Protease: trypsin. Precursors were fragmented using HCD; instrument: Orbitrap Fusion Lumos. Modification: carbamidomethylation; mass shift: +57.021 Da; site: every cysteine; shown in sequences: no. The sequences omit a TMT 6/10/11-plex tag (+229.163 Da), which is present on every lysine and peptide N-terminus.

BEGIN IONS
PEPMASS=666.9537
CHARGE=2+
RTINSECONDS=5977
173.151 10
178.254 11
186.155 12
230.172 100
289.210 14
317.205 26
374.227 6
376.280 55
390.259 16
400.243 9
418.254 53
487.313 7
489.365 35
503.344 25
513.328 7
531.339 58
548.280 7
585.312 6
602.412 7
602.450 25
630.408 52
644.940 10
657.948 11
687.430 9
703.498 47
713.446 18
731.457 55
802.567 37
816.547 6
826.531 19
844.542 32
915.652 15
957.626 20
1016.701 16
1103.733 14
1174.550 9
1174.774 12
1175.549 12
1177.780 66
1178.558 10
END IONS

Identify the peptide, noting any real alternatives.
STIVTLLK
Estimated probability: 0.99
Lower-ranked matches: none found

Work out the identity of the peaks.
{"y1": 376.280, "y2": 489.365, "y3": 602.450, "y4": 703.498, "y5": 802.567, "y6": 915.652, "y7": 1016.701, "b1": 317.205, "b2": 418.254, "b3": 531.339, "b4": 630.408, "b5": 731.457, "b6": 844.542, "b7": 957.626, "b2-18": 400.243, "b3-18": 513.328, "b5-18": 713.446, "b6-18": 826.531, "a1": 289.210, "a2": 390.259, "a3": 503.344, "a4": 602.412, "a6": 816.547, "p-18^2+": 657.948, "intact tag": 230.172}

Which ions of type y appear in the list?
y1, y2, y3, y4, y5, y6 and y7.

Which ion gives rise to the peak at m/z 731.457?
m/z 731.457 is identified as b5, representing the first 5 residues (STIVT), charge 1+.

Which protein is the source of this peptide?
Putative serine protein kinase, PrkA (Dhaf_3006, B8FYV6), residues 109 to 116.

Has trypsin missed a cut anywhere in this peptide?
No, none.